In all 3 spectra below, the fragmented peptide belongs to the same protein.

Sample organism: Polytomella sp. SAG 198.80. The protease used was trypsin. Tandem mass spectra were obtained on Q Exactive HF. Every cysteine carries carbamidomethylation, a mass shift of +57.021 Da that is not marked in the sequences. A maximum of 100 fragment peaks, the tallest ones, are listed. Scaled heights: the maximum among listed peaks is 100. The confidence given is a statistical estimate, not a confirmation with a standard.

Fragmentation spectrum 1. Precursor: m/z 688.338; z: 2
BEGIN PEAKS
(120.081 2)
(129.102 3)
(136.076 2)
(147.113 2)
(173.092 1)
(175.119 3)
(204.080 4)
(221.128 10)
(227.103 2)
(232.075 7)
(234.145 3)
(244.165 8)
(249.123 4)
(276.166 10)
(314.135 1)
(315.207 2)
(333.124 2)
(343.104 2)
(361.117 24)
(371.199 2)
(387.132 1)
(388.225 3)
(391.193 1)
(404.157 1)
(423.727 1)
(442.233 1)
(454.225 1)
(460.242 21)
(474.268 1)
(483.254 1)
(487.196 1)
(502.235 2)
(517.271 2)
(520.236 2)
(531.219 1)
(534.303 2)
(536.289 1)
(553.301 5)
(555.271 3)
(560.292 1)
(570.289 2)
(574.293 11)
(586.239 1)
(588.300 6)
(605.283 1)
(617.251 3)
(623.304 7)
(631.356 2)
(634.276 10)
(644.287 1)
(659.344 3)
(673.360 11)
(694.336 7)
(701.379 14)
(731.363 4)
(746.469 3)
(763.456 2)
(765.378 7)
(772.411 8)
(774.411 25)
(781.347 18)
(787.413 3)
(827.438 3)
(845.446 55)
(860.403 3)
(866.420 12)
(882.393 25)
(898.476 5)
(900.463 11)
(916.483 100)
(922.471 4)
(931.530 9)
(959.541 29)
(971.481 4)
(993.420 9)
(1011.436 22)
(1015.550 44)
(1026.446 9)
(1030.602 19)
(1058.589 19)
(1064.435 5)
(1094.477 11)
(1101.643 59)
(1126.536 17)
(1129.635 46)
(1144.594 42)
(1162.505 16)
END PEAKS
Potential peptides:
1. CAEVAATVGENVR, probability 99%
Marked peaks:
175.119 y1
204.080 a2
232.075 b2
333.124 a3
343.104 b3-H2O
361.117 b3
371.199 y3-NH3
388.225 y3
517.271 y4
531.219 b5
574.293 y5
673.360 y6
774.411 y7
827.438 y8-H2O
845.446 y8
898.476 y9-H2O
916.483 y9
1015.550 y10
1144.594 y11

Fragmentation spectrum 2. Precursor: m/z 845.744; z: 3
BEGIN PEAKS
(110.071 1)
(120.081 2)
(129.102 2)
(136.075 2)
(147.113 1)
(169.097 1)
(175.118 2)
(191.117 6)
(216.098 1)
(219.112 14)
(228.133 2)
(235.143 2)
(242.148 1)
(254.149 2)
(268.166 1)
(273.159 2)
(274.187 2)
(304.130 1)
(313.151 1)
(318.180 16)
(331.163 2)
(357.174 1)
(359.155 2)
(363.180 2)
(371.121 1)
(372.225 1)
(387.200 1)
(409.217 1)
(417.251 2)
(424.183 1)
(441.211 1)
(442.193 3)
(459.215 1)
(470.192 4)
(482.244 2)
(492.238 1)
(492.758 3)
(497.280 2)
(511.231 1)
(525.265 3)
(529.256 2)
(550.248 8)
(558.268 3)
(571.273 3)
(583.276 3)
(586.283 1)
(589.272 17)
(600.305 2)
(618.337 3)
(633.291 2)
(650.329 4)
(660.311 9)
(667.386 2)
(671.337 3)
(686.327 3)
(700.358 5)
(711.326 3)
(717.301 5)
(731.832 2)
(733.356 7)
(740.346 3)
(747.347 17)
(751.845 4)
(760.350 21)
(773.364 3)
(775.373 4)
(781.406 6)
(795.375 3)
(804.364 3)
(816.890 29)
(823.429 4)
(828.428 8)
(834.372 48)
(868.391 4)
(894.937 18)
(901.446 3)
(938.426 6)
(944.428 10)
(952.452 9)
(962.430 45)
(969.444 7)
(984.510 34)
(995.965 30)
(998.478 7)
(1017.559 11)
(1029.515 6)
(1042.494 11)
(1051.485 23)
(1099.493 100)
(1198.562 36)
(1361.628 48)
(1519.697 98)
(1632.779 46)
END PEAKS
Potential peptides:
1. AFVVQSDGVIGTYVHQSSAPEMGR, probability 99%
Marked peaks:
110.071 imm(H)
120.081 imm(F)
136.075 imm(Y)
169.097 internal AP
175.118 y1
191.117 a2
216.098 internal QS
219.112 b2
228.133 internal VQ
318.180 b3
359.155 internal SDGV
363.180 y3
417.251 b4
550.248 y10^2
571.273 y5-H2O
589.272 y5
660.311 y6
731.832 y13^2
747.347 y7
751.845 y14-NH3^2
760.350 y14^2
816.890 y15^2
834.372 y8
894.937 b17^2
944.428 y9-H2O
952.452 y18^2
962.430 y9
995.965 y19^2
1051.485 y20-NH3^2
1099.493 y10
1198.562 y11
1361.628 y12
1519.697 y14
1632.779 y15

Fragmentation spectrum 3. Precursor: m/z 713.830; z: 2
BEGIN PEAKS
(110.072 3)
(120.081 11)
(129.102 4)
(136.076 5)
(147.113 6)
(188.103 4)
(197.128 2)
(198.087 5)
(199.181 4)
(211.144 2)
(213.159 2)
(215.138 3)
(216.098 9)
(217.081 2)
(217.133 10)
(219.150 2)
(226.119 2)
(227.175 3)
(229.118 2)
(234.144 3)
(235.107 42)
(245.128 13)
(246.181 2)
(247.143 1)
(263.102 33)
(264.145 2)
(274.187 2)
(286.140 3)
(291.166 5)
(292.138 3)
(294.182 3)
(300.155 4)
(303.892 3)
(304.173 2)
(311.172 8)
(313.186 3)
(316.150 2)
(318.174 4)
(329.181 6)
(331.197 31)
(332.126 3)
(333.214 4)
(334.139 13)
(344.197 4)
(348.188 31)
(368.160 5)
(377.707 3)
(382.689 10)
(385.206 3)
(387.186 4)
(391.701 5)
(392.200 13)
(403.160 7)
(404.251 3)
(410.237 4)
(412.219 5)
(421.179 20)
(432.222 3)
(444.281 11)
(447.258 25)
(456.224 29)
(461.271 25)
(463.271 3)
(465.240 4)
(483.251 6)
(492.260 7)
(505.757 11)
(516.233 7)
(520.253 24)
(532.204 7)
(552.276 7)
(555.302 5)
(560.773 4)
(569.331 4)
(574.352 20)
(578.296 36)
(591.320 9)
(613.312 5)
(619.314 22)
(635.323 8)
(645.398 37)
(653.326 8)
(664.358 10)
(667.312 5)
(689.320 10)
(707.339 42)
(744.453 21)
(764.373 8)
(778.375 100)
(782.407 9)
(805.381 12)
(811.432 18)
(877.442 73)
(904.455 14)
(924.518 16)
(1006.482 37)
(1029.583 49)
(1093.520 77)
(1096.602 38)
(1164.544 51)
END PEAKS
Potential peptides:
1. DFASEVAEMVGGSK, probability 99%
Marked peaks:
120.081 imm(F)
129.102 y1-H2O
147.113 y1
217.081 internal SE
229.118 internal EV
234.144 y2
235.107 a2
263.102 b2
291.166 y3
300.155 internal EVA
316.150 internal SEV
332.126 internal AEM
334.139 b3
348.188 y4
387.186 internal ASEV
403.160 b4-H2O
447.258 y5
532.204 b5-H2O
578.296 y6
707.339 y7
778.375 y8
877.442 y9
1006.482 y10
1093.520 y11
1164.544 y12
Probable co-eluting peptide: FPFVPGHEVVGEVVAIGASVK [z=3] - b2 245.128, y2 246.181, y3 333.214, y4 404.251, y5 461.271, y6 574.352

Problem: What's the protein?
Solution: Elongation factor Ts, mitochondrial (EFTS, A0A7S0UP34, Polytomella parva).

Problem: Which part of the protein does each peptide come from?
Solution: CAEVAATVGENVR (164-176), AFVVQSDGVIGTYVHQSSAPEMGR (180-203), DFASEVAEMVGGSK (341-354).

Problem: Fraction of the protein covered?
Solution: 51 of 354 residues; coverage 14%.